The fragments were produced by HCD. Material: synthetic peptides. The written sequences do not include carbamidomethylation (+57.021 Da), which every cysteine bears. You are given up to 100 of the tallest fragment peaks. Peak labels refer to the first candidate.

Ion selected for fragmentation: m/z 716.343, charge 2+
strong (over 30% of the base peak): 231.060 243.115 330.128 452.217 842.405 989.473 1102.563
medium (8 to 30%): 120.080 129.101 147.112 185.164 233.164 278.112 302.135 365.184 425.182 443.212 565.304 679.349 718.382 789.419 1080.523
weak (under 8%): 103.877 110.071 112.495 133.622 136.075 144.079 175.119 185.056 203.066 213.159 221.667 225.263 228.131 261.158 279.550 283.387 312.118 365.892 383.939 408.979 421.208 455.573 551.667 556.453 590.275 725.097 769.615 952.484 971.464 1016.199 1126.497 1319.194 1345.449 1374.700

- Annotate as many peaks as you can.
  147.112	y1
365.184	y3
452.217	y4
565.304	y5
679.349	y6
842.405	y7
989.473	y8
1102.563	y9
231.060	b2
330.128	b3
443.212	b4
590.275	b5
129.101	y1-H2O
971.464	y8-H2O
312.118	b3-H2O
203.066	a2
302.135	a3
185.164	internal VL-CO
213.159	internal VL
233.164	internal LF-CO
261.158	internal LF
278.112	internal YN
425.182	internal FYN
120.080	imm F
136.075	imm Y

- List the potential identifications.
  1) DDVLFYNISSMK - very high

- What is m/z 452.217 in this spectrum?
  m/z 452.217, ion y4, the last 4 residues (SSMK), charge 1+.

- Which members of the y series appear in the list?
  y1, y3, y4, y5, y6, y7, y8 and y9.

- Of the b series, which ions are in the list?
  b2, b3, b4 and b5.